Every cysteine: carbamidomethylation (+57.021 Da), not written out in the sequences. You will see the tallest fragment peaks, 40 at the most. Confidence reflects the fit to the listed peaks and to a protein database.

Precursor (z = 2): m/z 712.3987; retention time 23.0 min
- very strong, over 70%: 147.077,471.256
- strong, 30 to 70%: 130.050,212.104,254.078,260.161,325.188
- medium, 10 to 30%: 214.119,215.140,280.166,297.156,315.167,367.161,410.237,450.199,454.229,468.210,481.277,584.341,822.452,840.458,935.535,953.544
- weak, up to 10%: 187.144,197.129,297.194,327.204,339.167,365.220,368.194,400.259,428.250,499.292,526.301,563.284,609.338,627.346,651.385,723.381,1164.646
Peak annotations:
147.077 y1 +Q
260.161 y2 +I
471.256 y4 +PN
584.341 y5 +L
214.119 b3 +GGV
315.167 b4 +T
428.250 b5 +I
499.292 b6 +A
627.346 b7 +Q
840.458 b10 +GGV
953.544 b11 +L
1164.646 b13 +PN
130.050 y1-NH3
454.229 y4-NH3
297.156 b4-H2O
410.237 b5-H2O
481.277 b6-H2O
609.338 b7-H2O
723.381 b9-H2O
822.452 b10-H2O
935.535 b11-H2O
400.259 a5
187.144 internal-TI-CO
197.129 internal-TI-H2O
212.104 internal-PN
215.140 internal-TI
325.188 internal-LPN
327.204 internal-GGVL
Assignment: GGVTIAQGGVLPNIQ
ID confidence: high, 99%
Modifications: none; Molecular formula: C62H106N18O20; Calculated mass: 1422.7831 Da; Explained intensity: 79%; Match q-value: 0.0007; Stretches of unproven order: G1-V3, G8-V10, P12-N13

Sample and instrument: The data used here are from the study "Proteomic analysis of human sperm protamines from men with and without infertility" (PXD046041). Biological source: Homo sapiens. The study assesses protamine isoforms and post-translational modifications in human sperm to find how they differ in infertile men with reduced sperm motility or low sperm count. Sperm from fertile normozoospermic men, infertile asthenozoospermic men and infertile oligoasthenoteratozoospermic men were analysed by top-down and bottom-up LC-MS. These bottom-up runs digest gel-isolated protamine bands with trypsin, chymotrypsin or elastase. Sample details: material: sperm; extract: acid-extracted protamines, gel bands of protamine 1 and 2. The peptides result from digestion with chymotrypsin. The experiment used Orbitrap Fusion Lumos as its mass spectrometer.